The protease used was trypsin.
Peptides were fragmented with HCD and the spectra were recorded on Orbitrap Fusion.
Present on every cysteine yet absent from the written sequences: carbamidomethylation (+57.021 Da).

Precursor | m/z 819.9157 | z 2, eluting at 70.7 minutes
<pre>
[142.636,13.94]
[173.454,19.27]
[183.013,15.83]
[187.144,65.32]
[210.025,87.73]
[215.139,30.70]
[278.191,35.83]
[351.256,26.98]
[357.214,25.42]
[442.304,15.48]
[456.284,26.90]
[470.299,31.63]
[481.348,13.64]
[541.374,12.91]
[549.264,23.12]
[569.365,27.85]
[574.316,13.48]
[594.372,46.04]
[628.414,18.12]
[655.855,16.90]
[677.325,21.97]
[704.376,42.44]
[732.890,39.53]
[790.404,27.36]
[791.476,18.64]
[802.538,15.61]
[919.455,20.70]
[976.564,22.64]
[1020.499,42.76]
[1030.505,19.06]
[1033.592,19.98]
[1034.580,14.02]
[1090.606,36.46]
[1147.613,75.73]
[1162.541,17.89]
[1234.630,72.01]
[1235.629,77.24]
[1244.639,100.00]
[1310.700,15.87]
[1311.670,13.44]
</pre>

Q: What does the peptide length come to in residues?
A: The peptide has 16 residues.

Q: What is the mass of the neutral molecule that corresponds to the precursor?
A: M = (m/z − 1.00728) × 2 = 1637.817 Da.

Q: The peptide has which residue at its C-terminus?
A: Arginine [R].

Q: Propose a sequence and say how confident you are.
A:
- SSGPYGGGGQYFAK[Label:2H(4)]PR[Label:13C(6)] [very strong]

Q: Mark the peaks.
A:
- 278.191: y2
- 481.348: y4
- 574.316: y11^2
- 628.414: y5
- 655.855: y12^2
- 704.376: y13^2
- 732.890: y14^2
- 791.476: y6
- 976.564: y8
- 1033.592: y9
- 1090.606: y10
- 1147.613: y11
- 1310.700: y12

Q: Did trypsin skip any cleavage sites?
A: No, none.

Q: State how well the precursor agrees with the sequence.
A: Theoretical m/z 819.9170; mass error -1.6 ppm.

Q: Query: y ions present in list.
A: y2, y4, y5, y6, y8, y9, y10, y11, y12, y13 and y14.

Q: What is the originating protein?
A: Heterogeneous nuclear ribonucleoprotein A1 (HNRNPA1, P09651), residues 337 to 352.